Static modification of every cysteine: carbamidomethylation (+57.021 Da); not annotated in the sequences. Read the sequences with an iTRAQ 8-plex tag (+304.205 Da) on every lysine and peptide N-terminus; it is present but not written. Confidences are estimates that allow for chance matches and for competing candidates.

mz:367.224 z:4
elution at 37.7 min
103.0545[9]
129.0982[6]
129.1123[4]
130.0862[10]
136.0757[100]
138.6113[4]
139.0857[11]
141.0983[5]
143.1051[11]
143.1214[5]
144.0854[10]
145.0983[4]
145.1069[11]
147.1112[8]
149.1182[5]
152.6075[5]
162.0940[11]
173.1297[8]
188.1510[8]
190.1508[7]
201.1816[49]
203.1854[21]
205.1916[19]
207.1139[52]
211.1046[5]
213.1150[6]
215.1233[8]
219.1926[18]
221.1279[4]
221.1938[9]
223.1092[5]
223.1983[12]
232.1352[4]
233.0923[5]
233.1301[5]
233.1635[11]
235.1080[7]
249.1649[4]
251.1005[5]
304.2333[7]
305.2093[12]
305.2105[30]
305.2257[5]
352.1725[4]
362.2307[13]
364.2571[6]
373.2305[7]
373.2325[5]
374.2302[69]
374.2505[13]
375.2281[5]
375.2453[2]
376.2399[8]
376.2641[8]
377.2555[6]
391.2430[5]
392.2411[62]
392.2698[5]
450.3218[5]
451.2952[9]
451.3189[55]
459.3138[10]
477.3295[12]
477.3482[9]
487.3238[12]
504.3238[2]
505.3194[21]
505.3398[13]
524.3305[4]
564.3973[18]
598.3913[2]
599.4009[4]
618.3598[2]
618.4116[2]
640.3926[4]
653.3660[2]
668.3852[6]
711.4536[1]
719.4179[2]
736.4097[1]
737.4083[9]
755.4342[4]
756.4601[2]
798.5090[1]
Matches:
1. SLYSFIK (99%)
Molecular formula: C56[13C]14H112N14[15N]2O17
Monoisotopic mass: 1464.8802 Da
Backbone bonds with an ion: 6 of 6
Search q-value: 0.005
Protein: Annexin (ANXA5, A0ABI7ZFW7)
Species: Felis catus
Observed mass: 1464.867 Da
Order not shown by the fragments: none
Peak annotations: 451.3189 is y1, 564.3973 is y2, 711.4536 is y3, 798.5090 is y4, 392.2411 is b1, 505.3194 is b2, 668.3852 is b3, 755.4342 is b4, 391.2430 is y4-NH3++, 487.3238 is b2-H2O, 737.4083 is b4-H2O, 477.3295 is a2, 640.3926 is a3, 136.0757 is immonium Y, 305.2105 is intact tag

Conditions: The sample analysed here came from Felis catus. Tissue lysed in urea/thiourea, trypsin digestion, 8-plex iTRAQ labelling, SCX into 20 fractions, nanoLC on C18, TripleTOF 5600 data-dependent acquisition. Conditions of this sample: time: 7 days post-infection. Protease used: trypsin. Source instrument: TripleTOF 5600.